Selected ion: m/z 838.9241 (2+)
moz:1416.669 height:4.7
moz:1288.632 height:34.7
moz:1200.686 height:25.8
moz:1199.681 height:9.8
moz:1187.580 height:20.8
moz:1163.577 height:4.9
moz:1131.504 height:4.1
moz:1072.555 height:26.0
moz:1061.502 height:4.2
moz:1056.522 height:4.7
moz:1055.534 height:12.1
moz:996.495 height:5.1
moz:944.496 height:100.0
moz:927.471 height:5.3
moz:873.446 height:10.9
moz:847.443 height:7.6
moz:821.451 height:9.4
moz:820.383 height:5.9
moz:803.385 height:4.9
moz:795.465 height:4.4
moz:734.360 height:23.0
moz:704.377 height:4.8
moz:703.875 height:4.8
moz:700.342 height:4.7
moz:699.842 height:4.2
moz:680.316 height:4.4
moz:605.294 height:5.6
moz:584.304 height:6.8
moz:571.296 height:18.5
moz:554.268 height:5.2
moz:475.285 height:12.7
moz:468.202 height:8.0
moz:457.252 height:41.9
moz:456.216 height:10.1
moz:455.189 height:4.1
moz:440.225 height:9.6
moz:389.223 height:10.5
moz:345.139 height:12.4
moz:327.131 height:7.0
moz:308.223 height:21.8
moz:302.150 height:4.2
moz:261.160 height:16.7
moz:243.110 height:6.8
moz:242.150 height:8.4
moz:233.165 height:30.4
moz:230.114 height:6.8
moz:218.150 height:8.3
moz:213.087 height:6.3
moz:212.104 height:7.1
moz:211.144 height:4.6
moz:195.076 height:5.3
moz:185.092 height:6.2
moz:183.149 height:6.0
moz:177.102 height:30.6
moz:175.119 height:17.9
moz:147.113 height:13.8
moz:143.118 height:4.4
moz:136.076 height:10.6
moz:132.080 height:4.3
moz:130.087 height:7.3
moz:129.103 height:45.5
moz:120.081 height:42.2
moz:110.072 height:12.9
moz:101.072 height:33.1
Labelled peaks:
m/z 175.12: y1
m/z 457.25: y4
m/z 571.30: y5
m/z 734.36: y6
m/z 847.44: y7
m/z 944.50: y8
m/z 1072.56: y9
m/z 1187.58: y10
m/z 1288.63: y11
m/z 261.16: b2
m/z 389.22: b3
m/z 605.29: b5
m/z 440.23: y4-NH3
m/z 554.27: y5-NH3
m/z 927.47: y8-NH3
m/z 1055.53: y9-NH3
m/z 699.84: y12-H2O++
m/z 233.17: a2
m/z 183.15: int(PI-CO)
m/z 211.14: int(PI)
m/z 212.10: int(NP)
m/z 230.11: int(QT)
m/z 242.15: int(LQ)
m/z 327.13: int(QTD-H2O)
m/z 345.14: int(QTD)
m/z 101.07: Q immonium
m/z 120.08: F immonium
m/z 136.08: Y immonium
m/z 700.34: y12-H2O++ 13C
Rank 1: FLQTDQPIYNPGQR - high, 99%
Theoretical neutral mass: 1675.8318 Da | Intensity explained: 62% | Backbone bonds with an ion: 10 of 13 | Measured neutral mass: 1675.834 Da

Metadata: The analysed material came from Homo sapiens. Experimental condition: material: liver tissue; method: LC-MS/MS, Q Exactive HF. Fragmentation: HCD.